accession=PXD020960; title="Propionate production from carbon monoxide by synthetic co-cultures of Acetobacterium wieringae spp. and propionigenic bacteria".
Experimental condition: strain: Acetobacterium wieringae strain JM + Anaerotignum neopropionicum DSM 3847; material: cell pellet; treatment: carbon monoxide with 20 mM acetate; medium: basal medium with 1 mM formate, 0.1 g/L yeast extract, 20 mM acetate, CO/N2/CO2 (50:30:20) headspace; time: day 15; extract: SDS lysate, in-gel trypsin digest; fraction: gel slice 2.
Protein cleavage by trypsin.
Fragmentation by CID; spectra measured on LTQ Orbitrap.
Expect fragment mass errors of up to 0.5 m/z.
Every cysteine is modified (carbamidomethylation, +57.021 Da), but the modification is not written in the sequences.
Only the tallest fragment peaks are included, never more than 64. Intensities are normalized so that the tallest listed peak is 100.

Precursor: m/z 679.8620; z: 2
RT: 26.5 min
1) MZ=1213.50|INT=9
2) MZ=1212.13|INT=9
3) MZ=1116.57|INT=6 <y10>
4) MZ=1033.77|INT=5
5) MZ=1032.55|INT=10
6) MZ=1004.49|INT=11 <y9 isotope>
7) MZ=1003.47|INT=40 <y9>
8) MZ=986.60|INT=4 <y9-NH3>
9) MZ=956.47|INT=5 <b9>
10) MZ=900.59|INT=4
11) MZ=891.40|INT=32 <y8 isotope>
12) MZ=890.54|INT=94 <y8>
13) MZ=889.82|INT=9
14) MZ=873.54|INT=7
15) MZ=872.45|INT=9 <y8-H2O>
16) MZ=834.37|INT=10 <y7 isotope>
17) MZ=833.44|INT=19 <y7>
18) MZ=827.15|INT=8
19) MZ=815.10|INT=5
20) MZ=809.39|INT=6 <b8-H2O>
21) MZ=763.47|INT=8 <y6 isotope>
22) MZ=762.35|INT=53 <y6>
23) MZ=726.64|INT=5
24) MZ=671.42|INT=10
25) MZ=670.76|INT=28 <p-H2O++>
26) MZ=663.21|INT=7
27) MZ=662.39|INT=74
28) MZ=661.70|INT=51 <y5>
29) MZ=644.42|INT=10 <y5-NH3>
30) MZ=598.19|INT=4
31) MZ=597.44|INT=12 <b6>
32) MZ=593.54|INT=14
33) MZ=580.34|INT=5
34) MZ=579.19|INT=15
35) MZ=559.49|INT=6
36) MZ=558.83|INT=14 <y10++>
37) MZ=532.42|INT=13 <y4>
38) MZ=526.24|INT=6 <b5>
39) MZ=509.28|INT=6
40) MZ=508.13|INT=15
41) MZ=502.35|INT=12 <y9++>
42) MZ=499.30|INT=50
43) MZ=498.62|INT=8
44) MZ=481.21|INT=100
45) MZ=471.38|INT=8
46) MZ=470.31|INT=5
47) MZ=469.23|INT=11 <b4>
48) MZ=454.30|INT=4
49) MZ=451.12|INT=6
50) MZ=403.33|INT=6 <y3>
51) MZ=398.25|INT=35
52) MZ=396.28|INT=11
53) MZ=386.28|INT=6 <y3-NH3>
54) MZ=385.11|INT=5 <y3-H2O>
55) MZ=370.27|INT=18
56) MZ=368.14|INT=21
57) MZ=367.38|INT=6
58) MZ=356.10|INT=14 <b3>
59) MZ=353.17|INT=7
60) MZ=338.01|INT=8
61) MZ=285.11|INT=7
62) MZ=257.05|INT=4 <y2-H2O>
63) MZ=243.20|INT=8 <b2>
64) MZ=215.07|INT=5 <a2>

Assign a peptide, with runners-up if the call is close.
ELLLGATEEQQK
Confidence: 99%

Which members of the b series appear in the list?
b2, b3, b4, b5, b6 and b9.

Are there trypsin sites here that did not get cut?
Zero missed sites.